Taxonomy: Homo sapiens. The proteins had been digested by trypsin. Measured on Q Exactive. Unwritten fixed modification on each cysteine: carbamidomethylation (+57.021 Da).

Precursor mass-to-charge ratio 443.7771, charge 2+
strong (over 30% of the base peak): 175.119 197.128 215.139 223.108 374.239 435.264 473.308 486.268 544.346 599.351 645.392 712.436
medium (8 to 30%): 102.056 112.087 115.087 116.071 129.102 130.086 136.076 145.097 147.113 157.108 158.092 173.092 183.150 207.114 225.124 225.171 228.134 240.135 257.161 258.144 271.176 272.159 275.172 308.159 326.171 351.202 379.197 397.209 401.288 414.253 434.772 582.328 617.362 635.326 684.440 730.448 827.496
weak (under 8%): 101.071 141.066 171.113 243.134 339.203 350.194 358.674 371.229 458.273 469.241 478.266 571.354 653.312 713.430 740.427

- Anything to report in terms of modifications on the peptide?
  No modification to report.

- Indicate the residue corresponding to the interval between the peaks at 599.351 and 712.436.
  A residue mass of 113.084, that of leucine or isoleucine (L/I), matches the observed gap of 113.085.

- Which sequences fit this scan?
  {"RLSELLR": "99%"}

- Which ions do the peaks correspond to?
  175.119  y1
401.288  y3
617.362  y5
730.448  y6
486.268  b4
599.351  b5
712.436  b6
157.108  y1-H2O
158.092  y1-NH3
271.176  y2-NH3
469.241  b4-NH3
582.328  b5-NH3
458.273  a4
571.354  a5
684.440  a6
434.772  parent-H2O^2
435.264  parent-NH3^2
102.056  immonium E
112.087  immonium R-NH3
Probable second peptide in the scan: ELTAVVQK (2+, m/z 444.26): y1 147.113, b2 243.134, y2 275.172, y3 374.239, y4 473.308, y5 544.346, y6 645.392